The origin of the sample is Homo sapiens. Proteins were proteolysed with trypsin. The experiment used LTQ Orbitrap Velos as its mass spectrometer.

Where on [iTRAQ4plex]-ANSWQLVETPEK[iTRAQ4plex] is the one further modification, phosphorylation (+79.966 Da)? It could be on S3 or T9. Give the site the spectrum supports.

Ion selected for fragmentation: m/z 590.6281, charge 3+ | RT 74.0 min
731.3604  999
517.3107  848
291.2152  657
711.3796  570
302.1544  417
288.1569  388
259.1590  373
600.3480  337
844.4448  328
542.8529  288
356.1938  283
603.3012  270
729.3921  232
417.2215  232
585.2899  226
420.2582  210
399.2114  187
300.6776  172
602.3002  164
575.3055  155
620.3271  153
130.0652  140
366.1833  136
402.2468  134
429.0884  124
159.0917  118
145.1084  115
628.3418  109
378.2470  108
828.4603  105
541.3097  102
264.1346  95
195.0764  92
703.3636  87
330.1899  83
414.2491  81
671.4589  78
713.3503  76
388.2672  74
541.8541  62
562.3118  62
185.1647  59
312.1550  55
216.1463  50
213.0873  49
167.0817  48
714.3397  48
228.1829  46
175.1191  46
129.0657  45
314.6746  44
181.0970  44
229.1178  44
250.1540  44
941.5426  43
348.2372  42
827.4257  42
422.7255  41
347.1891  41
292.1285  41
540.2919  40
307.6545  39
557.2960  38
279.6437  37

Site = T9; peptide = [iTRAQ4plex]-ANSWQLVET[Phospho]PEK[iTRAQ4plex]. T9, not S3, is consistent with b4 at 603.3012, b5 at 731.3604 and b6 at 844.4448.

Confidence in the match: confident, 99%
Fragment annotation:
- 291.2152: y1
- 420.2582: y2
- 517.3107: y3
- 259.1590: y3 2+
- 216.1463: b1
- 330.1899: b2
- 417.2215: b3
- 603.3012: b4
- 731.3604: b5
- 844.4448: b6
- 402.2468: y2-H2O
- 250.1540: y3-H2O 2+
- 600.3480: y4-H3PO4
- 300.6776: y4-H3PO4 2+
- 729.3921: y5-H3PO4
- 828.4603: y6-H3PO4
- 941.5426: y7-H3PO4
- 628.3418: y9-H3PO4 2+
- 399.2114: b3-H2O
- 585.2899: b4-H2O
- 713.3503: b5-H2O
- 714.3397: b5-NH3
- 827.4257: b6-NH3
- 575.3055: a4
- 703.3636: a5
- 229.1178: internal VE
- 159.0917: Imm-W
- 145.1084: cleaved tag